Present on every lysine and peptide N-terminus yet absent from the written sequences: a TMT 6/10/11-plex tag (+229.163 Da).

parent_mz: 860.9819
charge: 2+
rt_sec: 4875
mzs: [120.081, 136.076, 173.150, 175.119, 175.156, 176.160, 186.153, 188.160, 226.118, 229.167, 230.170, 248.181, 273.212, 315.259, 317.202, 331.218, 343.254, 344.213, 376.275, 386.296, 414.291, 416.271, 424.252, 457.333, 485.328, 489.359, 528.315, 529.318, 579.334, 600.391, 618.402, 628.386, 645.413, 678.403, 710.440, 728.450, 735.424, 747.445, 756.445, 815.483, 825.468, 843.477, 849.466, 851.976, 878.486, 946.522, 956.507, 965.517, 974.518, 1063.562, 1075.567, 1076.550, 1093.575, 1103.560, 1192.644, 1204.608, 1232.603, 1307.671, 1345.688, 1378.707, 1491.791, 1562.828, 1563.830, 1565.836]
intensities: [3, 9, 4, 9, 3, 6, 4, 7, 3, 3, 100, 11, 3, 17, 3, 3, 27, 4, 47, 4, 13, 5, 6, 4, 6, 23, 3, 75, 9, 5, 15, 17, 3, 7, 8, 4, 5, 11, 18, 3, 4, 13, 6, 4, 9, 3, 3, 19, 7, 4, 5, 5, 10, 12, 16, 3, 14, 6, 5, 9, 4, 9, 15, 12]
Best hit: LADVQSMEELK
Certainty: 99%
Alternative assignments: n/a
Precursor error: +0.6 ppm | Explained intensity: 75% | Cleavages seen: 10 of 10 | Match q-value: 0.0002 | Measured neutral mass: 1719.949 Da
Annotated peaks:
376.28  y1
489.36  y2
618.40  y3
747.45  y4
878.49  y5
965.52  y6
1093.58  y7
1192.64  y8
1307.67  y9
1378.71  y10
343.25  b1
414.29  b2
529.32  b3
628.39  b4
756.45  b5
843.48  b6
974.52  b7
1103.56  b8
1232.60  b9
1345.69  b10
600.39  y3-H2O
1075.57  y7-H2O
1076.55  y7-NH3
825.47  b6-H2O
956.51  b7-H2O
315.26  a1
386.30  a2
728.45  a5
815.48  a6
946.52  a7
1204.61  a9
851.98  p-H2O++
230.17  whole tag

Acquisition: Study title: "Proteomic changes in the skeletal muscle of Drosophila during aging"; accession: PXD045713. The sample was taken from Drosophila melanogaster. Sample details: run type: fraction series; strain: w1118; material: thorax (skeletal muscle), male; mixed conditions: age 1 week and 8 weeks; fraction: 14. The digestion used trypsin. Acquired on Orbitrap Fusion with HCD.